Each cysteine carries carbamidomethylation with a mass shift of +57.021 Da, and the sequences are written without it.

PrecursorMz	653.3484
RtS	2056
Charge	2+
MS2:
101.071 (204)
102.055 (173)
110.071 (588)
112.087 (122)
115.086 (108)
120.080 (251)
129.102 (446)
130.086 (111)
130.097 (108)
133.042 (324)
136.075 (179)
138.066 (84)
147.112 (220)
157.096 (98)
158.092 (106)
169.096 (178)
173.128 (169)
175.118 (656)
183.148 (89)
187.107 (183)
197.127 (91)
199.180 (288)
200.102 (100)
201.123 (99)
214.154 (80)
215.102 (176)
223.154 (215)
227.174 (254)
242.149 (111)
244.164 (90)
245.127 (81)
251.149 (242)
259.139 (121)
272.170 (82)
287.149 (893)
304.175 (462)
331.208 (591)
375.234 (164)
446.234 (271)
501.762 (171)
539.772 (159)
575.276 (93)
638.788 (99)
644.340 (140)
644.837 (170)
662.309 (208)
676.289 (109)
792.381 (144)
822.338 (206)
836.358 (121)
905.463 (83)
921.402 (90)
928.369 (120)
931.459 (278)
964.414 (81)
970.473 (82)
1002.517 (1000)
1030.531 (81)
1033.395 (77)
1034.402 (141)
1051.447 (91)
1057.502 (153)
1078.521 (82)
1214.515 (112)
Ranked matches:
1. FRPLNSSEVTR (99%)
Modified residues: none | Elemental formula: C56H92N18O18 | Error: -1.1 ppm | Intensity explained: 39% | Cleavages seen: 6 of 10 | Protein match: Kinesin-like protein (KIF5B, A0A671WMP3) | Location: 15-25 | Species: Sparus aurata
Fragment annotation: 102.055 -> imm E, 112.087 -> imm R-NH3, 120.080 -> imm F, 158.092 -> y1-NH3, 175.118 -> y1, 259.139 -> y2-NH3, 287.149 -> b2-NH3, 304.175 -> b2, 375.234 -> y3, 501.762 -> y9++, 644.340 -> parent-H2O++, 644.837 -> parent-NH3++, 792.381 -> y7, 905.463 -> y8, 931.459 -> b8, 1002.517 -> y9, 1030.531 -> b9

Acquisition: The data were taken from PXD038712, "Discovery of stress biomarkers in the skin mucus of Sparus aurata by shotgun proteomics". organism=Sparus aurata. Conditions of this sample: material: skin mucus; treatment: hypoxia. Protease for the digest: trypsin. Acquisition was done on Q Exactive.